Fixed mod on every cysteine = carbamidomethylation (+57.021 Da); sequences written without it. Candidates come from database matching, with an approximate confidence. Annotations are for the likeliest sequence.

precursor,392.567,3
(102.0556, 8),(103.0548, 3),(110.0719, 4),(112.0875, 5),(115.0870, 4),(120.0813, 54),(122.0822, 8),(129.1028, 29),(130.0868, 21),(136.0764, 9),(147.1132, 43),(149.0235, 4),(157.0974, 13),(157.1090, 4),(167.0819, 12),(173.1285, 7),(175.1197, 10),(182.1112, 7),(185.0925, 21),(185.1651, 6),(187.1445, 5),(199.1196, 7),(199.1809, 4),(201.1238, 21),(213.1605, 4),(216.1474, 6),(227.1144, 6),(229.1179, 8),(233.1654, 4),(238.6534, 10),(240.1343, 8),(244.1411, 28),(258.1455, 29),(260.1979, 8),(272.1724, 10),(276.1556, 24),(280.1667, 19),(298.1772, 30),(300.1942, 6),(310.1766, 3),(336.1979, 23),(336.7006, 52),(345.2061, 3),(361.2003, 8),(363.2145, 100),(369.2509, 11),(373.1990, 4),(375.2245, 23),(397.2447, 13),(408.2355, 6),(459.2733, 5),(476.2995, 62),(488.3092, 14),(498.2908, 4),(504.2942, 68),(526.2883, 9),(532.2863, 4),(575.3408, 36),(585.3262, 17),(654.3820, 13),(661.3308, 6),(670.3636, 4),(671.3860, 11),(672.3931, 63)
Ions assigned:
363.2145 → a3
504.2942 → b4
672.3931 → y6
476.2995 → a4
120.0813 → imm. F
336.7006 → y6(2+)
147.1132 → y1
575.3408 → y5
298.1772 → int(IPS)
129.1028 → y1-H2O
258.1455 → y2-H2O
244.1411 → b2
276.1556 → y2
375.2245 → y3
130.0868 → y1-NH3
201.1238 → int(SL)
185.0925 → int(PS)
280.1667 → int(IPS-H2O)
488.3092 → y4
397.2447 → int(PSLV)
654.3820 → y6-H2O
157.0974 → int(PS-CO)
167.0819 → int(PS-H2O)
526.2883 → int(PSLVE)
102.0556 → imm. E
229.1179 → int(VE)
173.1285 → int(SL-CO)
185.1651 → int(LV-CO)
300.1942 → int(SLV)
216.1474 → a2
227.1144 → b2-NH3
112.0875 → imm. R-NH3
213.1605 → int(LV)
373.1990 → b3-H2O
670.3636 → b6-H2O
ID: RSFIPSLVEK [confident, 99%]
Modified residues: none; Chemical formula: C54H90N14O15; Bond coverage: 7 of 9; Source protein: Ribosome biogenesis protein BOP1 (BOP1, Q14137); Protein positions: 244-253; Protein's organism: Homo sapiens; Order not shown by the fragments: R1-S2, F3-I4

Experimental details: In terms of species, the sample is from Homo sapiens. Sample details: material: cell line; strain: IGROV1. The proteins were cleaved with trypsin. The method of fragmentation was HCD.